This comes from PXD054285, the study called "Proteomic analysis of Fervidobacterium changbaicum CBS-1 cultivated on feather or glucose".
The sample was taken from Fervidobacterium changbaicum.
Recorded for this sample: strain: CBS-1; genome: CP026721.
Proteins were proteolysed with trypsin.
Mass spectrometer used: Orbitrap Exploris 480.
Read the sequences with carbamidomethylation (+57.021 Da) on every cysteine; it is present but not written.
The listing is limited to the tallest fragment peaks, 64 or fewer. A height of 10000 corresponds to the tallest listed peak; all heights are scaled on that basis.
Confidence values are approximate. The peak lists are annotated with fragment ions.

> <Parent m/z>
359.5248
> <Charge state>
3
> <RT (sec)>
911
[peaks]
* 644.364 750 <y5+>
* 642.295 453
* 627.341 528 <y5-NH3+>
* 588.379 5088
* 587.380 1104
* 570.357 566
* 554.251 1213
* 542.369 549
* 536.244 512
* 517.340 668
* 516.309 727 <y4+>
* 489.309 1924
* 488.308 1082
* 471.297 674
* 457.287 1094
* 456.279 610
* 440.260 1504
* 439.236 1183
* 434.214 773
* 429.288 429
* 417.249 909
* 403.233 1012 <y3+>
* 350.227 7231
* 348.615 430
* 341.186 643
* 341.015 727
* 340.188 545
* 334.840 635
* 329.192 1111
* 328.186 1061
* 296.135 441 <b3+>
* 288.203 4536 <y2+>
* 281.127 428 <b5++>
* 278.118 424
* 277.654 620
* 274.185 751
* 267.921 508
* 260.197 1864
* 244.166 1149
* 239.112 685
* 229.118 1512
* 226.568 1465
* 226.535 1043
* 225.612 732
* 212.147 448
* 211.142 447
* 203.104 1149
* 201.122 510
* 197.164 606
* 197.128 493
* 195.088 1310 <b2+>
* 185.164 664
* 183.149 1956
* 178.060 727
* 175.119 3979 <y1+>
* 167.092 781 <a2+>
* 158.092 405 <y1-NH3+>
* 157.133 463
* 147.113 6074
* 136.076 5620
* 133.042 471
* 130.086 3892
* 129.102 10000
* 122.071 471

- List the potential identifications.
  GHTHQLDIR, 99%

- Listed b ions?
  b2, b3 and b5.

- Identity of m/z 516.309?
  That's y4+ at m/z 516.309, in other words the last 4 residues (LDIR), charge 1+.

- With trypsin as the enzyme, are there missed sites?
  Zero.

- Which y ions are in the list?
  y1, y2, y3, y4 and y5.